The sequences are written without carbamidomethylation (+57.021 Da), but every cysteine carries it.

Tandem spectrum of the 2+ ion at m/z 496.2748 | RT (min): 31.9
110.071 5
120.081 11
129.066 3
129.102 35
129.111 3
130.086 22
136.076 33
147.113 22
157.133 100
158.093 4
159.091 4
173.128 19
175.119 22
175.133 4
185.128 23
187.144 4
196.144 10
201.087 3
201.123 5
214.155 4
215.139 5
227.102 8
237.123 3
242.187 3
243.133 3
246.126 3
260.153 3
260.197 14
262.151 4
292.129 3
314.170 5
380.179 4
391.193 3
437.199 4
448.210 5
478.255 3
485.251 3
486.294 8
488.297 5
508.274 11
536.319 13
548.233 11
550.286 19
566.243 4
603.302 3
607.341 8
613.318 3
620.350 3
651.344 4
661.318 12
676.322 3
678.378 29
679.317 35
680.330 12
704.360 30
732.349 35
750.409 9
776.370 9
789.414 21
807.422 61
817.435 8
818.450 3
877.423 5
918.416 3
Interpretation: AIEAVPELK + a sodium ion in place of a proton (+21.982 Da) (site open) (good)
What each peak is:
  129.102 y_1-18
  130.086 y_1-17
  147.113 y_1
  157.133 a_2
  185.128 b_2
  201.087 int. EA
  215.139 int. IE-28
  242.187 y_2-18
  243.133 int. IE
  246.126 y_4-17(2+)
  260.197 y_2
  314.170 b_3
  508.274 y_4
  607.341 y_5
  678.378 y_6
  704.360 a_7
  732.349 b_7
  789.414 y_7-18
  807.422 y_7

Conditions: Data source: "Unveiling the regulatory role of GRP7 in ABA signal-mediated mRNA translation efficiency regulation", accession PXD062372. The sample was prepared from Arabidopsis thaliana. Sample details: material: seedlings, 3 days old; strain: Col-0; genotype: pACTIN2::FLAG-eL18y transgenic; extract: anti-FLAG immunoprecipitate; method: in-gel digest, nanoLC-MS/MS Q Exactive. The peptides result from digestion with trypsin. The technique used to fragment the peptides was HCD.